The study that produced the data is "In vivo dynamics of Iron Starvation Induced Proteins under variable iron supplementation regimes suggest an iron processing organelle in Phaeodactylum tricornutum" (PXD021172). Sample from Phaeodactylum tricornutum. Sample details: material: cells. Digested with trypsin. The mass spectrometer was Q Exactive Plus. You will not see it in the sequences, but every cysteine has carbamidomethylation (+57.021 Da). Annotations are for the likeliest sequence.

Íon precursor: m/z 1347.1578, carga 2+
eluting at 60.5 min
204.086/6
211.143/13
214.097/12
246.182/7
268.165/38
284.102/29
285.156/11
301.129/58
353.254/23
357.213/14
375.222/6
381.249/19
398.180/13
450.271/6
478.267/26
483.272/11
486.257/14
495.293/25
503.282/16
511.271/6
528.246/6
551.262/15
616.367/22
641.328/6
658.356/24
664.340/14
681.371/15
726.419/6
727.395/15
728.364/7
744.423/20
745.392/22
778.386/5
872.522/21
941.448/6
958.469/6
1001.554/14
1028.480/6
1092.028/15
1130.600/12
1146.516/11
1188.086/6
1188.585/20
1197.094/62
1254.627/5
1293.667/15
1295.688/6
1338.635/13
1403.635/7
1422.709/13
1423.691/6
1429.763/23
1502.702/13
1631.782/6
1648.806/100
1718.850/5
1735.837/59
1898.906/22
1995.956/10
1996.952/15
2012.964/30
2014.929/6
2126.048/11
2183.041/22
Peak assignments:
246.182: y2 +VK
375.222: y3 +E
503.282: y4 +Q
616.367: y5 +L
744.423: y6 +Q
872.522: y7 +K
1001.554: y8 +E
1130.600: y9 +E
1293.667: y10 +Y
1422.709: y11 +E
1648.806: y13 +PE
1735.837: y14 +S
1898.906: y15 +Y
2012.964: y16 +N
2126.048: y17 +L
2183.041: y18 +G
1092.028: y18^2
1197.094: y20^2 +PL
301.129: b2 +WN
398.180: b3 +P
511.271: b4 +L
681.371: b6 +GL
958.469: b8 +NY
357.213: y3-18
486.257: y4-17
726.419: y6-18
727.395: y6-17
1631.782: y13-17
1188.086: y20-18^2
1188.585: y20-17^2
284.102: b2-17
551.262: b5-17
664.340: b6-17
778.386: b7-17
941.448: b8-17
1028.480: b9-17
483.272: a4
1338.635: precursor-17^2
211.143: internal PL
268.165: internal PLG
285.156: internal GLN
381.249: internal PLGL
495.293: internal PLGLN
658.356: internal PLGLNY
Proposed peptides:
1. WNPLGLNYSPEEYEEKQLQEVK [secure, 99%]
PTMs: none | Calculated mass: 2692.3021 Da | Precursor error: -0.4 ppm | Explained intensity: 80% | Bonds covered: 18 of 21 | Protein match: Chlorophyll a-b binding protein, chloroplastic (PTTT1_LOCUS50880, A0A8J9TFJ8) | Protein positions: 150-171